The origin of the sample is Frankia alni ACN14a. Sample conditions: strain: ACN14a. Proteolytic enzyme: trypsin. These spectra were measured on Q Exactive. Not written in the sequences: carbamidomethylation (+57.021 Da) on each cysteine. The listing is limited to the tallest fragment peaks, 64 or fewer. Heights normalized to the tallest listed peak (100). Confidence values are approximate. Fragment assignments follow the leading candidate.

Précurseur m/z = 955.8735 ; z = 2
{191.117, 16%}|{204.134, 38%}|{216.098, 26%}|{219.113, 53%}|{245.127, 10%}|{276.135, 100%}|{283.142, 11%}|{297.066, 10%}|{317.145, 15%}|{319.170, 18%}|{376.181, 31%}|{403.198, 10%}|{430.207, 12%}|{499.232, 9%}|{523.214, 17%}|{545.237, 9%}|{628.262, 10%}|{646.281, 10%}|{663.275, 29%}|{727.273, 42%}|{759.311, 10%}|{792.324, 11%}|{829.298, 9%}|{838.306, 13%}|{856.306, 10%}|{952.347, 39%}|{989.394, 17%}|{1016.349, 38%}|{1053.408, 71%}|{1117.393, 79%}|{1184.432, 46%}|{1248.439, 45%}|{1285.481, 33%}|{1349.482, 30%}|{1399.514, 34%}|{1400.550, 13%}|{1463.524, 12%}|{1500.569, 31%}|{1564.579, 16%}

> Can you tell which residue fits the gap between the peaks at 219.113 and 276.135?
The gap equals 57.022 and corresponds to glycine (G), which has a residue mass of 57.021.

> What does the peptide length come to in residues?
Residue count: 18.

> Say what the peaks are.
204.13: y2 +GK | 376.18: y4 +GD | 523.21: y5 +M(ox) | 727.27: y7 +GM(ox) | 856.31: y8 +E | 1016.35: y9 +C | 1117.39: y10 +T | 1248.44: y11 +M | 1349.48: y12 +T | 1463.52: y13 +N | 1564.58: y14 +T | 219.11: b2 +FA | 276.14: b3 +G | 663.28: y7-CH4SO | 838.31: y8-H2O | 952.35: y9-CH4SO | 1184.43: y11-CH4SO | 1285.48: y12-CH4SO | 1500.57: y14-CH4SO | 430.21: b5-H2O | 545.24: b6-NH3 | 646.28: b7-NH3 | 191.12: a2 | 216.10: int(TN) | 317.15: int(TNT)

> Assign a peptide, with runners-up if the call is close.
FAGATNTMTCEGM(ox)M(ox)GDGK, very strong, 99%